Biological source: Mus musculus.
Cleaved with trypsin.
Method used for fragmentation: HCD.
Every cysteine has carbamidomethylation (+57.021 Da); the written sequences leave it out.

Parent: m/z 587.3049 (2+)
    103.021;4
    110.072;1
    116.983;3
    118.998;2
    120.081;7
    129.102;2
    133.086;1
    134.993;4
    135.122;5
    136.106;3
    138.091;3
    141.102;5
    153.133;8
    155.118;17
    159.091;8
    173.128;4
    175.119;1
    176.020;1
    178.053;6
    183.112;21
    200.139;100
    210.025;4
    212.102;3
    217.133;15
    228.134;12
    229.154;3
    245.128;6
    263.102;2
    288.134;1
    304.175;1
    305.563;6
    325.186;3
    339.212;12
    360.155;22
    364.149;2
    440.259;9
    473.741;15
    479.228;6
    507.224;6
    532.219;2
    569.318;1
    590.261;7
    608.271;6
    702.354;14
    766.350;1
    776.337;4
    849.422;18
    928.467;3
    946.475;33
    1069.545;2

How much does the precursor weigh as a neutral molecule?
1172.595 Da = 2 × (m/z − 1.00728).

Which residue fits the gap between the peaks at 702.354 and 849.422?
The gap comes to 147.068. The residue that fits is phenylalanine (F), residue mass 147.068.

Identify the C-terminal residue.
K = lysine.

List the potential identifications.
1. NLPFDFTWK(+6), 0.99

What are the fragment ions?
200.139 -> a(2) | 946.475 -> y(7) | 360.155 -> internal PFD | 849.422 -> y(6) | 473.741 -> y(7)(2+) | 217.133 -> internal PF-28 | 702.354 -> y(5) | 339.212 -> y(2) | 228.134 -> b(2) | 440.259 -> y(3) | 159.091 -> imm(W) | 153.133 -> y(1) | 120.081 -> imm(F) | 507.224 -> internal PFDF | 245.128 -> internal PF | 608.271 -> internal PFDFT | 135.122 -> y(1)-18 | 136.106 -> y(1)-17 | 928.467 -> y(7)-18 | 325.186 -> b(3) | 364.149 -> internal DFT | 263.102 -> internal FD | 288.134 -> internal TW | 569.318 -> y(4)-18